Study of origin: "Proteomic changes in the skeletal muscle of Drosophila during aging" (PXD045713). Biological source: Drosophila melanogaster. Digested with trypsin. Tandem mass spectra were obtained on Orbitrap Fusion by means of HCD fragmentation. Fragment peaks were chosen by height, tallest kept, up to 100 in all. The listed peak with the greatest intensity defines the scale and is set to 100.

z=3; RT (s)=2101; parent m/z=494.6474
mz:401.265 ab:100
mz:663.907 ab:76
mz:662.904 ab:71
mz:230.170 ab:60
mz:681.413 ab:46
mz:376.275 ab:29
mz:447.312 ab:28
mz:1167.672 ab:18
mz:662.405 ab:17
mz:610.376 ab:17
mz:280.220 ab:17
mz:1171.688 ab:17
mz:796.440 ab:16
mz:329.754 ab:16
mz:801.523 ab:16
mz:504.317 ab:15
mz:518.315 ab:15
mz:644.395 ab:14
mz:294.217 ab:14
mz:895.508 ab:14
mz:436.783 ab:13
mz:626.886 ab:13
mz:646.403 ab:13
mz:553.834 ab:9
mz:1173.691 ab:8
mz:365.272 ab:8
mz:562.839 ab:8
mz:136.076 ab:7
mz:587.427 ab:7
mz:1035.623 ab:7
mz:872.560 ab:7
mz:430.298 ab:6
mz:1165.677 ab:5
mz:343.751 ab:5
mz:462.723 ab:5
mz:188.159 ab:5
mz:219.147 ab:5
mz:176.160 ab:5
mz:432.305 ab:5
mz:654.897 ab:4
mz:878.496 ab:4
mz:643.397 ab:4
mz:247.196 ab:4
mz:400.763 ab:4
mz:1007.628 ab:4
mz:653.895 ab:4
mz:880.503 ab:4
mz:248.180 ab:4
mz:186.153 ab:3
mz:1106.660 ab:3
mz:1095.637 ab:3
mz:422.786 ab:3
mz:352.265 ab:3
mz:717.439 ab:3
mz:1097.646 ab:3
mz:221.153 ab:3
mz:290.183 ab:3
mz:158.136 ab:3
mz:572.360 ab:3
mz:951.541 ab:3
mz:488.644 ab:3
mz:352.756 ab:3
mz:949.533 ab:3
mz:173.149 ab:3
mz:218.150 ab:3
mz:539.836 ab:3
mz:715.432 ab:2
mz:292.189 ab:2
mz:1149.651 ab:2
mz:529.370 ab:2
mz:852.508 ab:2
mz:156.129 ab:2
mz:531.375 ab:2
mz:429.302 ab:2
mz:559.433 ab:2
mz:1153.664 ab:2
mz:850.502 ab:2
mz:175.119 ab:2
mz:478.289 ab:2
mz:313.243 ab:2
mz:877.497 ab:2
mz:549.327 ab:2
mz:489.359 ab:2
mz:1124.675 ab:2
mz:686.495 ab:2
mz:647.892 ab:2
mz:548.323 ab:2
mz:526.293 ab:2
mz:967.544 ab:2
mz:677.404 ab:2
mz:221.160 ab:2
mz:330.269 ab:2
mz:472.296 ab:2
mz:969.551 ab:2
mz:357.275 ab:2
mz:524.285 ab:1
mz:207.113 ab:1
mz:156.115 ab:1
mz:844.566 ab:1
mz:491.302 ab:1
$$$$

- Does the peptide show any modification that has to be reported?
  Yes, the peptide has a TMT 6/10/11-plex tag on the N-terminus, a TMT 6/10/11-plex tag on K1 and a TMT 6/10/11-plex tag on K7.

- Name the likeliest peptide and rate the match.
  (+229.16)-K(+229.16)VDAYAK(+229.16)
Match confidence: near certain, 99%

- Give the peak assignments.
  Y immonium 136.076, tag ion 230.170, b1++ 294.217, b2++ 343.751, y1 376.275, b3++ 401.265, y2-H2O 429.302, b4++ 436.783, y2 447.312, precursor-H2O+++ 488.644, b5++ 518.315, b6++ 553.834, a1 559.433, b1 587.427, y3 610.376, y4 681.413, b2 686.495, y5 796.440, b3 801.523, a4 844.566, b4 872.560, y6-H2O 877.497, y6 895.508, a5 1007.628, b5 1035.623, b6 1106.660